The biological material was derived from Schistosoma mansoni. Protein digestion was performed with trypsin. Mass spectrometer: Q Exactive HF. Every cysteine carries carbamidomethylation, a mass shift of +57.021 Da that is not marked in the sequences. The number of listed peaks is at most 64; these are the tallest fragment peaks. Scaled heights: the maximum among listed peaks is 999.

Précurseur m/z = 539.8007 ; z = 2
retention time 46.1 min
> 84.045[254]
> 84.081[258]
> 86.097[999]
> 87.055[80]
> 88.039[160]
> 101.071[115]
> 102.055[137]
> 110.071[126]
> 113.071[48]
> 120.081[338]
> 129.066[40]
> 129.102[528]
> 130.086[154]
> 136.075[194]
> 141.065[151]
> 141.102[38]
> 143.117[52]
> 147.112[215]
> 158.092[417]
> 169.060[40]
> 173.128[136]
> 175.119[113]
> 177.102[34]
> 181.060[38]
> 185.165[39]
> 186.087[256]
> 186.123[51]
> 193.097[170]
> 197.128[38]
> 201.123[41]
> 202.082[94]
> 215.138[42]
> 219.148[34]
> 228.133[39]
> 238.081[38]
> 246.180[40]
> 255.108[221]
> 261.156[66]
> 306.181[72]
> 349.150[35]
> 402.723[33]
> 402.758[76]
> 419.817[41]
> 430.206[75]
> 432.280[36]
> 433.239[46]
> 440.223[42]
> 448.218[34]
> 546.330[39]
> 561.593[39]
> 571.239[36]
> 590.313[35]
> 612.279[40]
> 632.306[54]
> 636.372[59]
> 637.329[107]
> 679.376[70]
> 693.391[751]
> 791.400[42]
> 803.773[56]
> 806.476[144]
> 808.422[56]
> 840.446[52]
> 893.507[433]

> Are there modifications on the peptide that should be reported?
No, none to report.

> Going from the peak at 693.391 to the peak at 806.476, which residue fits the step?
Subtraction gives 113.085, which matches the residue mass of leucine or isoleucine (L/I) (113.084).

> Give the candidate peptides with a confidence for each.
NASLGGFSVVK, 0.90

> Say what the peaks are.
immonium K-NH3 84.081; immonium L/I 86.097; a1 87.055; immonium F 120.081; y1-H2O 129.102; y1-NH3 130.086; y1 147.112; a2 158.092; b2-NH3 169.060; int. SL-CO 173.128; b2 186.087; int. SL 201.123; int. LGG 228.133; y2 246.180; b3-H2O 255.108; int. GGFS 349.150; y4 432.280; y6 636.372; y7 693.391; y8 806.476; y9 893.507

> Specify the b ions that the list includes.
b2.